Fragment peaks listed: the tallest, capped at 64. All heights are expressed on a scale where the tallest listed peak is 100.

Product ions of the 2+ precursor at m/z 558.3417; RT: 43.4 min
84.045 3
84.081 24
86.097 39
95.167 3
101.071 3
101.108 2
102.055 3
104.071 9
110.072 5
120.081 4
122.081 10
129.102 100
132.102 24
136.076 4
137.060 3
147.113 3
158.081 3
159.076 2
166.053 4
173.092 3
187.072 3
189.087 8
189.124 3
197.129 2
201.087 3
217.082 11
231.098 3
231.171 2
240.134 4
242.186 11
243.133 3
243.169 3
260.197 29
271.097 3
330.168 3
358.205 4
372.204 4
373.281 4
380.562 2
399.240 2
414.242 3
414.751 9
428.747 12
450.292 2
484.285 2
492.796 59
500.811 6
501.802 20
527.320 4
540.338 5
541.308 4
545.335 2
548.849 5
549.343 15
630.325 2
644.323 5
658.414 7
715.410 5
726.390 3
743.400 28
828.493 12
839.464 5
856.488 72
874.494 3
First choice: KERESILKL
How sure: 0.99
Also possible: none
Chemical formula: C49H90N14O15
Mass error: -1.9 ppm
Intensity explained: 60%
Bonds covered: 5 of 8
Observed mass: 1114.669 Da
Fragment assignments:
84.045 imm(E-H2O)
84.081 imm(K-NH3)
86.097 imm(L/I)
101.108 a1
102.055 imm(E)
132.102 y1
189.087 int. ES-CO
217.082 int. ES
240.134 b2-H2O
242.186 y2-H2O
243.169 y2-NH3
260.197 y2
330.168 int. ESI
372.204 b6++
373.281 y3
414.242 b3
428.747 b7++
484.285 b8-NH3++
492.796 b8++
549.343 p-H2O++
630.325 b5
715.410 a6
743.400 b6
828.493 a7
839.464 b7-NH3
856.488 b7

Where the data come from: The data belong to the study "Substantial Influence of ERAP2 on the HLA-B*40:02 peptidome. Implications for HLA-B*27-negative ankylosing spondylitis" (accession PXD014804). Sample origin: Homo sapiens. Recorded for this sample: strain: HMy2.C1R transfected with HLA-B*40:02; material: B lymphoblastoid cells; extract: HLA class I-bound peptides (W6/32 immunoaffinity, acid elution). Which protease was used? None; the peptides were measured undigested. Setup: Q Exactive, HCD.